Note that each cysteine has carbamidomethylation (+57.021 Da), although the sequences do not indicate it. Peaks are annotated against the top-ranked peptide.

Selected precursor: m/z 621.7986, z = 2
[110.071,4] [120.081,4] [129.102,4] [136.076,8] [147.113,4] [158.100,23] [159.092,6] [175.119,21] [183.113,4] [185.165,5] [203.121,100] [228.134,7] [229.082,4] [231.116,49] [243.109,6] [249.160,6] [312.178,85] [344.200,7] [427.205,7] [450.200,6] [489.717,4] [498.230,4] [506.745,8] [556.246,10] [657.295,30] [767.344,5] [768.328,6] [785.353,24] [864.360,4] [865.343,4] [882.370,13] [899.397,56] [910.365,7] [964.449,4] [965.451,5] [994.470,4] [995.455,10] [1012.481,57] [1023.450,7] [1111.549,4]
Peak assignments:
y1	175.119
y2	312.178
y3	427.205
y4	556.246
y5	657.295
y6	785.353
y7	899.397
y7^2+	450.200
y8	1012.481
y8^2+	506.745
y9	1111.549
b2	231.116
b3	344.200
y6-H2O	767.344
y6-NH3	768.328
y7-NH3	882.370
y8-H2O	994.470
y8-NH3	995.455
y8-NH3^2+	498.230
a2	203.121
internal LN	228.134
internal NQ	243.109
imm H	110.071
Match: MVLNQTEDHR (confidence 99%)
Formula: C50H83N17O18S
Calculated monoisotopic mass: 1241.5823 Da
Intensity explained: 84%
Backbone bonds with an ion: 9 of 9
Protein: V-type proton ATPase 116 kDa subunit a 1 (ATP6V0A1, Q93050)
Species: Homo sapiens
Measured neutral mass: 1241.583 Da
Stretches of unproven order: none

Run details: Source species: Homo sapiens. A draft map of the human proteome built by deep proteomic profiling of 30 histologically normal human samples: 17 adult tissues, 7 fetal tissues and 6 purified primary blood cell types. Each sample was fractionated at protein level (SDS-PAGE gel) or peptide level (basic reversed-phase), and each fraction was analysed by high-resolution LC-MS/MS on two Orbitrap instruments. Fragmentation used: HCD.